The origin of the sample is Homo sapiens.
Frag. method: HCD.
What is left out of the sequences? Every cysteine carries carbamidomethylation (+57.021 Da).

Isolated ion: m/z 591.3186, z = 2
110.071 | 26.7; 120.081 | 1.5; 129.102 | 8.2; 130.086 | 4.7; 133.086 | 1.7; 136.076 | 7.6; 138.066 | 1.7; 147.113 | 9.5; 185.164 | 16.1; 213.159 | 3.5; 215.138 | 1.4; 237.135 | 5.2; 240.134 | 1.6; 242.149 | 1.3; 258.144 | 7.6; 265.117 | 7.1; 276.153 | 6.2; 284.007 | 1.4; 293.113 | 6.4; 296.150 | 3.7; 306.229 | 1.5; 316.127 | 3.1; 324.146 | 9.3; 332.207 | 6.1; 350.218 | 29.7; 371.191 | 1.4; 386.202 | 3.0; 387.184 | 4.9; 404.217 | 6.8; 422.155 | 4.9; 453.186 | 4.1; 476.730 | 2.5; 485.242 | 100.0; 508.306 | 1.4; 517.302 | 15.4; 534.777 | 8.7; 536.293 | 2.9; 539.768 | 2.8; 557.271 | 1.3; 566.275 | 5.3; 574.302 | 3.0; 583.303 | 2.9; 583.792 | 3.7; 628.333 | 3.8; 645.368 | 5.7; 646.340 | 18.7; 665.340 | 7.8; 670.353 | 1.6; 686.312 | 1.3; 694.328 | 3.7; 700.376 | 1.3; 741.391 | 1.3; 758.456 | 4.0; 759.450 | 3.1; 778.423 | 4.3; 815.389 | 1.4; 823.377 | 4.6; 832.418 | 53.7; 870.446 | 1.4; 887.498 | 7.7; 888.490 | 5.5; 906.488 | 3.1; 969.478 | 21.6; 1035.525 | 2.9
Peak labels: 485.242 = y7²⁺, 832.418 = y6, 350.218 = b3, 110.071 = immonium H, 969.478 = y7, 646.340 = y5, 185.164 = a2, 517.302 = y4, 147.113 = y1, 324.146 = int. HW, 534.777 = y8²⁺, 129.102 = y1-H2O, 665.340 = b5, 258.144 = y2-H2O, 404.217 = y3, 276.153 = y2, 332.207 = b3-H2O, 566.275 = int. HWEL, 237.135 = int. VH, 387.184 = y3-NH3, 130.086 = y1-NH3, 778.423 = b6, 453.186 = int. HWE, 628.333 = y5-H2O, 296.150 = int. HW-CO, 213.159 = b2, 316.127 = int. WE, 906.488 = b7, 386.202 = y3-H2O, 536.293 = b4, 1035.525 = b8, 476.730 = y7-NH3²⁺, 815.389 = y6-NH3, 508.306 = a4, 371.191 = int. ELQ, 557.271 = int. WELQ, 242.149 = int. LQ
Assignment: LVHWELQEK
Estimated confidence: 99%
Source protein: Spindle and centriole-associated protein 1 (SPICE1, Q8N0Z3)
Species: Homo sapiens
Neutral mass: 1180.623 Da
Residues whose order the peaks leave open: none